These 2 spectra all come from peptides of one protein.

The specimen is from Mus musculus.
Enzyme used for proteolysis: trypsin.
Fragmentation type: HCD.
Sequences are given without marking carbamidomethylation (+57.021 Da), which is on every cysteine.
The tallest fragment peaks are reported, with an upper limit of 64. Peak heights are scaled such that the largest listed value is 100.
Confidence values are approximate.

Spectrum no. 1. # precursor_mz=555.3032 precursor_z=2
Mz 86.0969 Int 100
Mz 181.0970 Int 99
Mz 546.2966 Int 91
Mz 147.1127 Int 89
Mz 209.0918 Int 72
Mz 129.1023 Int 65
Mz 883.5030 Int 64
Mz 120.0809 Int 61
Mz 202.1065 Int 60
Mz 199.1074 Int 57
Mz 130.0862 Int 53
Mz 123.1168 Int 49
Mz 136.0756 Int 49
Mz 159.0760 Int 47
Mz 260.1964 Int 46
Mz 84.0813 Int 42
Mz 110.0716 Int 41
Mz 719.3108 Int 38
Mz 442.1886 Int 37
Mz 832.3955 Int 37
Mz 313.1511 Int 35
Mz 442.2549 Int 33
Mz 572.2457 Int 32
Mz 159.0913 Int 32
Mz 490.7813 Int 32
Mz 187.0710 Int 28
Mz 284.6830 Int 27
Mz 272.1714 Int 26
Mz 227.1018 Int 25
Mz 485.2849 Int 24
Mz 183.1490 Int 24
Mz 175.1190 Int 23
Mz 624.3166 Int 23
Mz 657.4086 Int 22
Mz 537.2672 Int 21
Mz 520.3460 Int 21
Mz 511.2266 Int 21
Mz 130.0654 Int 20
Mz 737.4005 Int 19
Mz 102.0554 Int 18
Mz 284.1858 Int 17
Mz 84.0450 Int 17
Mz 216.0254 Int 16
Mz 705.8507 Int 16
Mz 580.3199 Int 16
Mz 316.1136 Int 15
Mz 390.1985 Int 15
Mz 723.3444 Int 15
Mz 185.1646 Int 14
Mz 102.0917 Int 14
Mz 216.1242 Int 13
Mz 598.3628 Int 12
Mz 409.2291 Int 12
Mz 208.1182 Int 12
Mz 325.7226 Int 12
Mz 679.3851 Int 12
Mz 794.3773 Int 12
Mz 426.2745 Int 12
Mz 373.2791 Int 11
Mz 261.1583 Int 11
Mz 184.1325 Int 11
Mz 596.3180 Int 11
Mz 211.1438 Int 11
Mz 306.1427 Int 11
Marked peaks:
* 147.1127 = y1+
* 260.1964 = y2+
* 373.2791 = y3+
* 520.3460 = y4+
* 657.4086 = y5+
* 883.5030 = y7+
* 442.2549 = y7++
* 490.7813 = y8++
* 227.1018 = b2+
* 129.1023 = y1-H2O+
* 130.0862 = y1-NH3+
* 209.0918 = b2-H2O+
* 306.1427 = b3-H2O+
* 572.2457 = b5-H2O+
* 719.3108 = b6-H2O+
* 832.3955 = b7-H2O+
* 102.0554 = a1+
* 199.1074 = a2+
* 546.2966 = precursor-H2O++
* 261.1583 = int. FI
* 511.2266 = int. PEHF
* 624.3166 = int. PEHFI
* 737.4005 = int. PEHFIL
* 84.0450 = imm. E-H2O
* 84.0813 = imm. K-NH3
* 86.0969 = imm. L/I
* 110.0716 = imm. H
* 120.0809 = imm. F
Peptide: EPPEHFILK
Probability correct: 99%

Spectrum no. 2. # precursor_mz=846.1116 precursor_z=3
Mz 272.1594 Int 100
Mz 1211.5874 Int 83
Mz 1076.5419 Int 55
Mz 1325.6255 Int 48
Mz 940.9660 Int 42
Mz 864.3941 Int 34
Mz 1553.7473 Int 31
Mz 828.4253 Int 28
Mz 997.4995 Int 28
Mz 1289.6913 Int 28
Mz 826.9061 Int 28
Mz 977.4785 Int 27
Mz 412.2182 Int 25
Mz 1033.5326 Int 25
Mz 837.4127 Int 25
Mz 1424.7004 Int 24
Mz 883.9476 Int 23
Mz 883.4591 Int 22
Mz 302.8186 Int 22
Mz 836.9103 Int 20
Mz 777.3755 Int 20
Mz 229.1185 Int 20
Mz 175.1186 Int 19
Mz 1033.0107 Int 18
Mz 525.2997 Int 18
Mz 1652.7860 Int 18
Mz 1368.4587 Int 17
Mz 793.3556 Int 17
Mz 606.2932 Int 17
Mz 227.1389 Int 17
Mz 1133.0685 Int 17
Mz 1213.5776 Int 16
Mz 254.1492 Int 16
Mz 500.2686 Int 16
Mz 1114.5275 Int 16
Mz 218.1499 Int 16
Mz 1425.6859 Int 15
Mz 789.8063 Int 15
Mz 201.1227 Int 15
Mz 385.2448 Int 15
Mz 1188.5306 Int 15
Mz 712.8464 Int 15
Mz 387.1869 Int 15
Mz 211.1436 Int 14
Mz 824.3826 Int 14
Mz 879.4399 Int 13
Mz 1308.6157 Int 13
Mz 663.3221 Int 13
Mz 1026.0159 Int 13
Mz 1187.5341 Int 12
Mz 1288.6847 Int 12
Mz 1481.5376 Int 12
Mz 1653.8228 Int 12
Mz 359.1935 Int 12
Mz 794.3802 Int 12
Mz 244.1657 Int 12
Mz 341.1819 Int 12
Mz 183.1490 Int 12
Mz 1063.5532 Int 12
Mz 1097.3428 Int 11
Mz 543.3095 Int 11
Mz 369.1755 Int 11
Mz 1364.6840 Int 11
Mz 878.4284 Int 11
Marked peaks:
* 218.1499 = y2+
* 793.3556 = y7+
* 864.3941 = y8+
* 977.4785 = y9+
* 1114.5275 = y10+
* 1211.5874 = y11+
* 606.2932 = y11++
* 1325.6255 = y12+
* 663.3221 = y12++
* 1424.7004 = y13+
* 712.8464 = y13++
* 1553.7473 = y14+
* 777.3755 = y14++
* 1652.7860 = y15+
* 826.9061 = y15++
* 883.4591 = y16++
* 940.9660 = y17++
* 997.4995 = y18++
* 1033.0107 = y19++
* 1076.5419 = y20++
* 1133.0685 = y21++
* 272.1594 = b3+
* 385.2448 = b4+
* 543.3095 = b6+
* 201.1227 = y2-NH3+
* 1308.6157 = y12-NH3+
* 254.1492 = b3-H2O+
* 525.2997 = b6-H2O+
* 244.1657 = a3+
* 229.1185 = int. LD
* 387.1869 = int. SALD
Peptide: TGLLSALDLVEVNPHLATSEEEAK
Probability correct: 99%

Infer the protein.
Arginase-2, mitochondrial (Arg2, O08691).

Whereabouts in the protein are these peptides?
EPPEHFILK (202-210), TGLLSALDLVEVNPHLATSEEEAK (286-309).

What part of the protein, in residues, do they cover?
Sequence coverage: 33/354 residues, 9%.